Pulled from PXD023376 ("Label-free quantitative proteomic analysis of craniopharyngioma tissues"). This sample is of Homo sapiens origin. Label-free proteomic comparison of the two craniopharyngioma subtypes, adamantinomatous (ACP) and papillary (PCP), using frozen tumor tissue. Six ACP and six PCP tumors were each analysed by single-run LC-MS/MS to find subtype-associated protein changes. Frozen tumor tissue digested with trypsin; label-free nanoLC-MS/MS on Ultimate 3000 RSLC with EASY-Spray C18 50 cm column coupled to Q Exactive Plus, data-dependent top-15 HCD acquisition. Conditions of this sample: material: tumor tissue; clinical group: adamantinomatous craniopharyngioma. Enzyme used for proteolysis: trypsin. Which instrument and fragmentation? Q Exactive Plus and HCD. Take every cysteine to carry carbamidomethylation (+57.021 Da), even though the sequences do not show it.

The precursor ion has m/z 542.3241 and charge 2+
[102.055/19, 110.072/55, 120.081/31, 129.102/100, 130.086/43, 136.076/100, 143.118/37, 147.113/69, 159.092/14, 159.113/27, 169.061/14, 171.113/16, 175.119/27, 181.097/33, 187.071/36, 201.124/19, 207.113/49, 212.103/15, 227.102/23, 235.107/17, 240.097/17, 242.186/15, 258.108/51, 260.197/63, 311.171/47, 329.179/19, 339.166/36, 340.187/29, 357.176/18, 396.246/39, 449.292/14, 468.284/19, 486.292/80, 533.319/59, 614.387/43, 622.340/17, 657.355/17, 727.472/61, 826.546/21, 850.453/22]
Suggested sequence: EGAVLKPELK (high, 99%)
Chemical formula: C49H86N12O15
Theoretical neutral mass: 1082.6336 Da
Mass error: +0.1 ppm
Bonds covered: 7 of 9
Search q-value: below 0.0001
Source protein: Proteasome adapter and scaffold protein ECM29 (ECPAS, Q5VYK3)
Residues: 316-325
Neutral mass: 1082.634 Da
Peaks accounted for: a1 = 102.055, y1-H2O = 129.102, y1-NH3 = 130.086, internal AV-CO = 143.118, y1 = 147.113, b2-H2O = 169.061, internal AV = 171.113, b2 = 187.071, internal PE = 227.102, b3-H2O = 240.097, y2-H2O = 242.186, b3 = 258.108, y2 = 260.197, a4 = 329.179, b4-H2O = 339.166, internal PEL = 340.187, b4 = 357.176, y8++ = 449.292, y4-H2O = 468.284, y4 = 486.292, precursor-H2O++ = 533.319, y5 = 614.387, y6 = 727.472, y7 = 826.546